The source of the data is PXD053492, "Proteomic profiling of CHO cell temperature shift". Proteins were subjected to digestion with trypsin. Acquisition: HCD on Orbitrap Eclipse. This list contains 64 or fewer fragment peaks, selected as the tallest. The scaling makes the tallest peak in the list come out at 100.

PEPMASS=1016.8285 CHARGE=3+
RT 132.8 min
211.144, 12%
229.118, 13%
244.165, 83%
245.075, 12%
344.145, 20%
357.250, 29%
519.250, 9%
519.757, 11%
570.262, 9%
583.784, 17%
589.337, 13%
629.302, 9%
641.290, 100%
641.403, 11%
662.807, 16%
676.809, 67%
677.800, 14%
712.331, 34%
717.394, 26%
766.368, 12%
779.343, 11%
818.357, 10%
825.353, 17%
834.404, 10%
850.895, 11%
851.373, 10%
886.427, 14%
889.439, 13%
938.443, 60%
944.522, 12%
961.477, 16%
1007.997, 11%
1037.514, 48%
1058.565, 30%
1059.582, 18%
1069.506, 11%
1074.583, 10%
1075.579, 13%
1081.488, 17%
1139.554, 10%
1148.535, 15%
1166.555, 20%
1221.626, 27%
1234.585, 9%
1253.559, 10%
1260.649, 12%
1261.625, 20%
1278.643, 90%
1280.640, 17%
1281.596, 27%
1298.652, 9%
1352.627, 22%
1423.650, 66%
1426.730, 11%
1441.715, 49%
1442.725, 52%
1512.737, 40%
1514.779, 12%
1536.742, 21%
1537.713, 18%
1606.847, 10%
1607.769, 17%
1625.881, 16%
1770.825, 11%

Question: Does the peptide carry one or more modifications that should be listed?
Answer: Modifications to report: none.

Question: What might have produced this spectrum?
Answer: ADVIHACDIVEDAAIAYGYNNIQMTLPK
Match confidence: confident, 99%
Next best: n/a

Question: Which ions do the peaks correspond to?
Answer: 641.290 b12++; 1278.643 y11; 244.165 y2; 676.809 b13++; 1423.650 b14; 938.443 b9; 1442.725 y12 isotope; 1441.715 y12; 1037.514 b10; 1512.737 y13; 712.331 b14++; 1058.565 y9; 357.250 y3; 1221.626 y10; 1281.596 b12; 717.394 y6; 1352.627 b13; 1536.742 b15; 1166.555 b11; 344.145 int(VED); 1261.625 y11-NH3; 825.353 b8; 1607.769 b16; 583.784 b11++; 1148.535 b11-H2O; 229.118 int(DI); 589.337 y5; 944.522 y8; 1260.649 y11-H2O; 245.075 int(ED); 211.144 int(LP); 519.757 b10++ isotope; 1770.825 b17; 519.250 b10++

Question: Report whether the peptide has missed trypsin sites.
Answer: There are none.